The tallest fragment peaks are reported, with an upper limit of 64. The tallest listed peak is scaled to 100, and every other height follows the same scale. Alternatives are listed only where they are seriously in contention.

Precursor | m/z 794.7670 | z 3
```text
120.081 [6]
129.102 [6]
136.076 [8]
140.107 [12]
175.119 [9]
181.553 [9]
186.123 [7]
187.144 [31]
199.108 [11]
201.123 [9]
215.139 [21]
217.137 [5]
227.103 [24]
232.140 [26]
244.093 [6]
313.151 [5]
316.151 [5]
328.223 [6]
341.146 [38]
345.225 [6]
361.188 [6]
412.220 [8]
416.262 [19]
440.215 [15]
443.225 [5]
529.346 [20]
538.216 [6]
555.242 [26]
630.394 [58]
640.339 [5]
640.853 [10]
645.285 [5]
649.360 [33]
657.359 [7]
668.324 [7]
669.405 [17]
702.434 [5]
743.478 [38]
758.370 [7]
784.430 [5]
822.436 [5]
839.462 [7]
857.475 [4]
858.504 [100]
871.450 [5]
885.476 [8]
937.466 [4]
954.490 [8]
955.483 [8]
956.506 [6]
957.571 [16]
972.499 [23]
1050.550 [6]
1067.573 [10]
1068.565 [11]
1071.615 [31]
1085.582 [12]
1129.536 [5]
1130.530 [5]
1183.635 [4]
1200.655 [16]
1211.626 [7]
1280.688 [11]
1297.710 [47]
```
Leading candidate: TILSNQTVDIPENVDITLK[+56.0262]GR
Certainty: good
Modified residues: propionylation on K19 | Formula: C103H176N28O36 | Mass error: -0.4 ppm | Explained intensity: 78% | Bonds covered: 16 of 20 | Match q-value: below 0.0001 | Precursor neutral mass: 2381.279 Da | Residues whose order the peaks leave open: T1-I2, S4-Q6, T7-V8
Fragment annotation:
* 858.504 = y7
* 630.394 = y5
* 1297.710 = y11
* 341.146 = internal-PEN
* 743.478 = y6
* 649.360 = y11(2+)
* 187.144 = a2
* 1071.615 = y9
* 555.242 = internal-PENVD
* 232.140 = y2
* 227.103 = internal-PE
* 972.499 = b9
* 215.139 = b2
* 529.346 = y4
* 416.262 = y3
* 957.571 = y8
* 1200.655 = y10
* 440.215 = internal-PENV
* 1085.582 = b10
* 1068.565 = b10-NH3
* 199.108 = internal-PE-CO
* 1280.688 = y11-NH3
* 1067.573 = b10-H2O
* 175.119 = y1
* 201.123 = internal-LS
* 954.490 = b9-H2O
* 668.324 = internal-PENVDI
* 657.359 = b6
* 839.462 = b8-H2O
* 328.223 = b3
* 244.093 = internal-EN
* 443.225 = internal-LSNQ
* 316.151 = internal-TVD
* 857.475 = b8
* 1183.635 = y10-NH3

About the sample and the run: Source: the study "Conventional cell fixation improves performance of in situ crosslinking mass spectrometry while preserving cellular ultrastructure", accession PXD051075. Organisms in this study: Escherichia coli and Homo sapiens. Sample conditions: strain: A549; material: cells; treatment: 4% formaldehyde fixation; dose: 1 mM labeling reagent; time: 30 min labeling; medium: Ham's F-12K with 10% FBS. Cleavage enzyme: trypsin. Data were collected with HCD fragmentation on Orbitrap Eclipse.